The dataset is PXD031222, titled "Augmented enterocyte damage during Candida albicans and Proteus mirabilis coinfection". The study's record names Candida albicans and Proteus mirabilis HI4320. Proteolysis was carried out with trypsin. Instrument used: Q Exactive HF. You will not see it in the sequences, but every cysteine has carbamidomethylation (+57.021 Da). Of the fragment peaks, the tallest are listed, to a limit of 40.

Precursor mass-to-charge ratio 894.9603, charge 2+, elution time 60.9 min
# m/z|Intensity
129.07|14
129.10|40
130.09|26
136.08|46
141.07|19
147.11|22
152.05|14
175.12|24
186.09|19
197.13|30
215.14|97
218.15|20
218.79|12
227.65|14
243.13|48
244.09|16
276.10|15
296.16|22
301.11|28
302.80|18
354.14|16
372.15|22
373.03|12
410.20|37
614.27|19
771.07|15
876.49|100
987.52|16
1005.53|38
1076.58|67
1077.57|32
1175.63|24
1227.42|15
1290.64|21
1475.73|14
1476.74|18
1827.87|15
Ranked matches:
1. ELAGGADVAEPYREIAK	0.99
PTMs: none; Monoisotopic mass: 1787.9054 Da; Precursor error: +0.4 ppm; Share of listed intensity explained: 71%; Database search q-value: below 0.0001; Protein match: Phosphoenolpyruvate carboxylase (ppc, B4F183); Location: 300-316; Organism: Proteus mirabilis; Measured neutral mass: 1787.906 Da; Residues the ladder does not order: E1-L2, G4-D7, P11-I15
Identified fragments: 147.11 = y1 +K, 218.15 = y2 +A, 876.49 = y7, 1005.53 = y8 +E, 1076.58 = y9 +A, 1175.63 = y10 +V, 1475.73 = y14, 243.13 = b2 +EL, 614.27 = b7, 129.10 = y1-H2O, 130.09 = y1-NH3, 987.52 = y8-H2O, 296.16 = b3-H2O, 410.20 = b5-H2O, 215.14 = a2, 129.07 = internal AG, 186.09 = internal AGG, 244.09 = internal GAD, 301.11 = internal GGAD, 136.08 = imm Y, 1476.74 = y14+i